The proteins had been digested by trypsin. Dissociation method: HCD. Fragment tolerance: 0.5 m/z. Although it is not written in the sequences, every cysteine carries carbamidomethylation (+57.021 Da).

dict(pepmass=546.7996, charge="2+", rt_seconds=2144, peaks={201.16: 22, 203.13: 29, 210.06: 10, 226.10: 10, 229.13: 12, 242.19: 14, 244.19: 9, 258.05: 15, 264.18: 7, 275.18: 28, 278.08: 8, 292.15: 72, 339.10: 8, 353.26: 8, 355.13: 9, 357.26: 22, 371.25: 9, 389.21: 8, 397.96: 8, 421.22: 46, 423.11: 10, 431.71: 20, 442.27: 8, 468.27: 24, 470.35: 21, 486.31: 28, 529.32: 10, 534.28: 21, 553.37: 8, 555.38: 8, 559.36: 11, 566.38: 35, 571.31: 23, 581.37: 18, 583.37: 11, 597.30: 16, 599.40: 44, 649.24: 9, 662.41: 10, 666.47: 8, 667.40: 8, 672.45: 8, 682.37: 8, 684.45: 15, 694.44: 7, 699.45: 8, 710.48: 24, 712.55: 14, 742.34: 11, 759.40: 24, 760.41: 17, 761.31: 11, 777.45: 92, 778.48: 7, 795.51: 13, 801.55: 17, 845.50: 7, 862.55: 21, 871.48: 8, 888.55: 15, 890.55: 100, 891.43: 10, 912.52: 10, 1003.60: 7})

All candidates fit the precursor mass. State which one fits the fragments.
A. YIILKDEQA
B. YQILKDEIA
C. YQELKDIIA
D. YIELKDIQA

The answer is YQELKDIIA, option C.

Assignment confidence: secure, 99%
Identified fragments:
m/z 890.55: b7
m/z 777.45: b6
m/z 292.15: b2
m/z 421.22: b3
m/z 203.13: y2
m/z 275.18: b2-NH3
m/z 759.40: b6-H2O
m/z 534.28: b4
m/z 862.55: a7
m/z 801.55: y7
m/z 559.36: y5
m/z 912.52: y8-NH3
m/z 662.41: b5
m/z 891.43: b7 iso1
m/z 672.45: y6
m/z 389.21: b6++
m/z 1003.60: b8
m/z 264.18: a2
m/z 778.48: b6 iso1